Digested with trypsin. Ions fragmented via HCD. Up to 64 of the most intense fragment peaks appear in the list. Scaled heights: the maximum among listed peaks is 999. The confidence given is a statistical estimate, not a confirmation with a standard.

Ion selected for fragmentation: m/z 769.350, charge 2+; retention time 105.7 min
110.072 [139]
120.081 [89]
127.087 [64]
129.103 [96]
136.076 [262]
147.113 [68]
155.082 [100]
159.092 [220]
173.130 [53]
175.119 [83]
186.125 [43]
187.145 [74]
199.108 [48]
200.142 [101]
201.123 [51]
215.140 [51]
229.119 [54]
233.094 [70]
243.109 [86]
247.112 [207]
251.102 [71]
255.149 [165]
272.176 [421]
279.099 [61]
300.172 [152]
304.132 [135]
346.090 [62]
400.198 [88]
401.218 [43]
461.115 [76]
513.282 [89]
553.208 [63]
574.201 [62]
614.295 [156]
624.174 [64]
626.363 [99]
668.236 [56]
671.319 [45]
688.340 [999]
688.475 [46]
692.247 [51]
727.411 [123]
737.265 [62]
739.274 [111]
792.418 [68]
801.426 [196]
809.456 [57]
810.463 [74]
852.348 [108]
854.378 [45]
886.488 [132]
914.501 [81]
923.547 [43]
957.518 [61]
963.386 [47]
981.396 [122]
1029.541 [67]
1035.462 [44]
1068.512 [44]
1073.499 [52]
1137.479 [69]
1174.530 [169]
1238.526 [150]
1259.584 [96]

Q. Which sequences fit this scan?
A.
- YDDDDLIPWTER, 0.90

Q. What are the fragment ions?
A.
| m/z | ion |
|---|---|
| 136.08 | Y immonium |
| 159.09 | W immonium |
| 175.12 | y1 |
| 251.10 | a2 |
| 279.10 | b2 |
| 346.09 | int. DDD |
| 401.22 | y6^2+ |
| 461.12 | int. DDDD |
| 624.17 | b5 |
| 671.32 | y5-NH3 |
| 688.34 | y5 |
| 737.27 | b6 |
| 801.43 | y6 |
| 914.50 | y7 |
| 1029.54 | y8 |
| 1259.58 | y10 |

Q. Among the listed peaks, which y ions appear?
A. y1, y5, y6, y7, y8 and y10.

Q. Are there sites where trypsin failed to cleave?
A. Count: 0.

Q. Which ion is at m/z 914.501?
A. You are looking at y7 at m/z 914.501, which corresponds to the last 7 residues (LIPWTER), charge 1+.

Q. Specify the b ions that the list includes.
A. b2, b5 and b6.